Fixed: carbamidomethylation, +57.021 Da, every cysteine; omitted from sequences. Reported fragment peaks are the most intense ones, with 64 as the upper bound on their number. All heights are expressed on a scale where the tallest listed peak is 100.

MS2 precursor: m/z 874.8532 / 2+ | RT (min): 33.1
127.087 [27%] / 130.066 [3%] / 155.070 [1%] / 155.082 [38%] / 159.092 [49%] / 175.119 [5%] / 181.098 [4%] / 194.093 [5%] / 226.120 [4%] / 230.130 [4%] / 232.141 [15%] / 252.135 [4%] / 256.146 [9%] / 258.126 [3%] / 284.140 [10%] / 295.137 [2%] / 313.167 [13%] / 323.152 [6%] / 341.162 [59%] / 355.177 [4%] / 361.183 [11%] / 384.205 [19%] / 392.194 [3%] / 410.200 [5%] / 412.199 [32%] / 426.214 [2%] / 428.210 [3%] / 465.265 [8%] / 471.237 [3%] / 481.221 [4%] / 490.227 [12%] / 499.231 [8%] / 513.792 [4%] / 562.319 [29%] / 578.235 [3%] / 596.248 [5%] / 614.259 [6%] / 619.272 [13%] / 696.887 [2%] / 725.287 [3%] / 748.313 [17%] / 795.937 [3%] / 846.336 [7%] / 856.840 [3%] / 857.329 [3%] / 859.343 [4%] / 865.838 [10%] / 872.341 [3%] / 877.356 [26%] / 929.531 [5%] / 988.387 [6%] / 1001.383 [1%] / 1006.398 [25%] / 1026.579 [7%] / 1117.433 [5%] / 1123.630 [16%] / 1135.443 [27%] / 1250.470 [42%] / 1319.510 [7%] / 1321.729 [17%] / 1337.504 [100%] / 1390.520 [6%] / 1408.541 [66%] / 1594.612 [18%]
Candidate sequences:
#1 GPWASDEEEEEEEGR 0.99
Modified residues: none; Molecular formula: C71H101N19O33; Share of listed intensity explained: 84%; Taxon: Homo sapiens; Observed mass: 1747.692 Da
Peak annotations:
127.087 [27%] <a2> / 130.066 [3%] <unassigned> / 155.070 [1%] <unassigned> / 155.082 [38%] <b2> / 159.092 [49%] <Imm-W> / 175.119 [5%] <y1> / 181.098 [4%] <unassigned> / 194.093 [5%] <unassigned> / 226.120 [4%] <unassigned> / 230.130 [4%] <WA-CO internal> / 232.141 [15%] <y2> / 252.135 [4%] <unassigned> / 256.146 [9%] <PW-CO internal> / 258.126 [3%] <WA internal> / 284.140 [10%] <PW internal> / 295.137 [2%] <unassigned> / 313.167 [13%] <a3> / 323.152 [6%] <b3-H2O> / 341.162 [59%] <b3> / 355.177 [4%] <PWA internal> / 361.183 [11%] <y3> / 384.205 [19%] <a4> / 392.194 [3%] <unassigned> / 410.200 [5%] <unassigned> / 412.199 [32%] <b4> / 426.214 [2%] <unassigned> / 428.210 [3%] <unassigned> / 465.265 [8%] <unassigned> / 471.237 [3%] <a5> / 481.221 [4%] <b5-H2O> / 490.227 [12%] <y4> / 499.231 [8%] <b5> / 513.792 [4%] <unassigned> / 562.319 [29%] <unassigned> / 578.235 [3%] <unassigned> / 596.248 [5%] <b6-H2O> / 614.259 [6%] <b6> / 619.272 [13%] <y5> / 696.887 [2%] <unassigned> / 725.287 [3%] <b7-H2O> / 748.313 [17%] <y6> / 795.937 [3%] <unassigned> / 846.336 [7%] <y14^2+> / 856.840 [3%] <unassigned> / 857.329 [3%] <unassigned> / 859.343 [4%] <y7-H2O> / 865.838 [10%] <precursor-H2O^2+> / 872.341 [3%] <b8> / 877.356 [26%] <y7> / 929.531 [5%] <unassigned> / 988.387 [6%] <y8-H2O> / 1001.383 [1%] <b9> / 1006.398 [25%] <y8> / 1026.579 [7%] <unassigned> / 1117.433 [5%] <y9-H2O> / 1123.630 [16%] <unassigned> / 1135.443 [27%] <y9> / 1250.470 [42%] <y10> / 1319.510 [7%] <unassigned> / 1321.729 [17%] <unassigned> / 1337.504 [100%] <y11> / 1390.520 [6%] <y12-H2O> / 1408.541 [66%] <y12> / 1594.612 [18%] <y13>

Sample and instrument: Sample origin: Homo sapiens. Fragmented using HCD.